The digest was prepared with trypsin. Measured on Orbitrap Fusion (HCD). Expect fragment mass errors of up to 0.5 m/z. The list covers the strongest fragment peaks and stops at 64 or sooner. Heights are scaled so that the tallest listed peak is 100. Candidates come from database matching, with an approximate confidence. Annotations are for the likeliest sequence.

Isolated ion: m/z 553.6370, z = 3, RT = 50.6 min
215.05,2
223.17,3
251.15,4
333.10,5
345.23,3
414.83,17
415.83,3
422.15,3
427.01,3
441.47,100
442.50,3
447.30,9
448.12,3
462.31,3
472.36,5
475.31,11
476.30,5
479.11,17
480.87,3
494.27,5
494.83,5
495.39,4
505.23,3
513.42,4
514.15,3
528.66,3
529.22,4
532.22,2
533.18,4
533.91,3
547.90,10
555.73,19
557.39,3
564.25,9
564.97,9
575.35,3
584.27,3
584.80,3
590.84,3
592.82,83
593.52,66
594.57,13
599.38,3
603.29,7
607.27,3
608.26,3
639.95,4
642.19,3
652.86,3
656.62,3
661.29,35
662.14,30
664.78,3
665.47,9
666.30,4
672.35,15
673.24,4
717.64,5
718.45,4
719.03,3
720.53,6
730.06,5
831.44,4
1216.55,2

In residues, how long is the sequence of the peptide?
15 amino acid residues.

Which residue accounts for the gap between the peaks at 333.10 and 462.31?
Spacing 129.21 -> glutamate (E), residue mass 129.04.

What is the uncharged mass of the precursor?
The value is 1657.889 Da, the product of (m/z − 1.00728) and 3.

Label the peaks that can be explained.
333.10: y3 | 462.31: y4 | 672.35: y6 | 414.83: y7++ | 472.36: y8++ | 564.25: y10++ | 592.82: y11++ | 661.29: y12++ | 441.47: y12+++ | 479.11: y13+++ | 475.31: b4 | 532.22: b5 | 603.29: b6 | 831.44: b8 | 494.27: b9++ | 599.38: b11++ | 215.05: y2-NH3 | 447.30: a4 | 555.73: y10-NH3++ or y10-H2O++ | 547.90: p-H2O+++ | 673.24: y6 isotope

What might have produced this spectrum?
(-17.03)-QIIHGALDRPLETGR
Est. probability: 0.99
Other possibilities: none in contention

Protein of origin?
Uncharacterized protein At2g25800 (At2g25800, O82317), residues 237 to 251 (other genes whose proteins hold it: 1).

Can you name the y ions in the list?
y3, y4, y6, y7, y8, y10, y11, y12 and y13.